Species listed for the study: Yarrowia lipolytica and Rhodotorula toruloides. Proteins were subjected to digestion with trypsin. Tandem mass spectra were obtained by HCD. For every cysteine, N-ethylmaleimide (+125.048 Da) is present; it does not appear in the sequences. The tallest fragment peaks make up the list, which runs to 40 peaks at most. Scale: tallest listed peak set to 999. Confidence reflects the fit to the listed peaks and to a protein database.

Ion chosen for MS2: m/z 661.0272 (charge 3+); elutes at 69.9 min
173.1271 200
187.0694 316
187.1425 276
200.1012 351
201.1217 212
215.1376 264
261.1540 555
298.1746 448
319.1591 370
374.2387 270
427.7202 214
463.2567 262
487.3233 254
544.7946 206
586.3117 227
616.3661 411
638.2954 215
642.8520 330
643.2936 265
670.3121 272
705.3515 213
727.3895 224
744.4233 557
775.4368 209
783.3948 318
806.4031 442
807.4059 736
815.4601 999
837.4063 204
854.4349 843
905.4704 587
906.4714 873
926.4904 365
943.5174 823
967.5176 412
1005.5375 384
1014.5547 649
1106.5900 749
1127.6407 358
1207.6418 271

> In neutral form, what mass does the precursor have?
The neutral mass is 1980.060 Da, from (m/z − 1.00728) × 3.

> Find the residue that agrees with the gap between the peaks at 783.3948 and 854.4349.
The spacing of 71.0401 matches alanine (A), whose residue mass is 71.0371.

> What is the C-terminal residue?
K, that is, lysine.

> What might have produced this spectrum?
- GEVQQQLALAQAQELINK	near certain

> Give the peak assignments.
[(261.1540, "y2"), (374.2387, "y3"), (487.3233, "y4"), (616.3661, "y5"), (744.4233, "y6"), (815.4601, "y7"), (943.5174, "y8"), (1014.5547, "y9"), (1127.6407, "y10"), (187.0694, "b2"), (670.3121, "b6"), (783.3948, "b7"), (854.4349, "b8"), (967.5176, "b9"), (727.3895, "y6-NH3"), (926.4904, "y8-NH3"), (463.2567, "y8-H2O^2"), (775.4368, "y14-H2O^2"), (837.4063, "b8-NH3"), (200.1012, "int AQ")]

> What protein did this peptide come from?
Mitochondrial import inner membrane translocase subunit TIM13 (FGENESH: predicted gene_13.277, A0A0K3CTN8, Rhodotorula toruloides), residues 148 to 165; it is shared, with other genes numbering 2.

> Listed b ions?
b2, b6, b7, b8 and b9.